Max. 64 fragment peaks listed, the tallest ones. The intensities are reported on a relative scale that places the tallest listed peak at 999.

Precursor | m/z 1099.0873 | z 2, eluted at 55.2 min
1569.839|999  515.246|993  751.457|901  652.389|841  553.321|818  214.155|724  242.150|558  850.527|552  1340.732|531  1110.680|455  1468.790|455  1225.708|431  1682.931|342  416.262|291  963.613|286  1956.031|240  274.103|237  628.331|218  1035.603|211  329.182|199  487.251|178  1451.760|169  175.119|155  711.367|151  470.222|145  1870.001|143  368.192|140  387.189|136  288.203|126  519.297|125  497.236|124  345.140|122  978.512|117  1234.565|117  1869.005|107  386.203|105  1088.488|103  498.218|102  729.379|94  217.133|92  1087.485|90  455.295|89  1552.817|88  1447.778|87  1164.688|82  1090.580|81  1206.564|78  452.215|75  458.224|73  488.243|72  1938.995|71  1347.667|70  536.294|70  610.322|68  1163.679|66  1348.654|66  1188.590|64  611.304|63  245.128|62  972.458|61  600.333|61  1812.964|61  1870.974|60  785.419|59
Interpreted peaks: 175.119 y1+ +R; 288.203 y2+ +I; 416.262 y3+ +Q; 553.321 y4+ +H; 652.389 y5+ +V; 751.457 y6+ +V; 850.527 y7+ +V; 963.613 y8+ +L; 1110.680 y9+ +F; 1225.708 y10+ +D; 1340.732 y11+ +D; 1468.790 y12+ +Q; 1569.839 y13+ +T; 785.419 y13++; 1682.931 y14+ +I; 1956.031 y17+ +SGE; 978.512 y17++; 242.150 b2+ +(cam)-LA; 329.182 b3+ +S; 386.203 b4+ +G; 515.246 b5+ +E; 628.331 b6+ +I; 729.379 b7+ +T; 972.458 b9+ +QD; 1087.485 b10+ +D; 1234.565 b11+ +F; 536.294 y4-NH3+; 1451.760 y12-NH3+; 1552.817 y13-NH3+; 1938.995 y17-NH3+; 368.192 b4-H2O+; 497.236 b5-H2O+; 610.322 b6-H2O+; 711.367 b7-H2O+; 214.155 a2+; 487.251 a5+; 600.333 a6+; 1206.564 a11+; 1090.580 p-NH3++; 274.103 internal-SGE; 345.140 internal-TQD; 387.189 internal-SGEI; 458.224 internal-ITQD; 1088.488 b10+ M+1
Shortlist:
#1 (cam)-LASGEITQDDFLVVVHQIR - 0.40

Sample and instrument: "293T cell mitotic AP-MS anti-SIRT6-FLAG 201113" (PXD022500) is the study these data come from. The sample is from Homo sapiens. Conditions of this sample: strain: HEK293T; material: cells; treatment: paclitaxel (mitotic arrest); time: mitosis; medium: DMEM with 10% fetal bovine serum; extract: anti-FLAG immunoprecipitation, in-gel digest. Digestion protease: trypsin. Acquisition details: instrument Q Exactive HF, fragmentation HCD.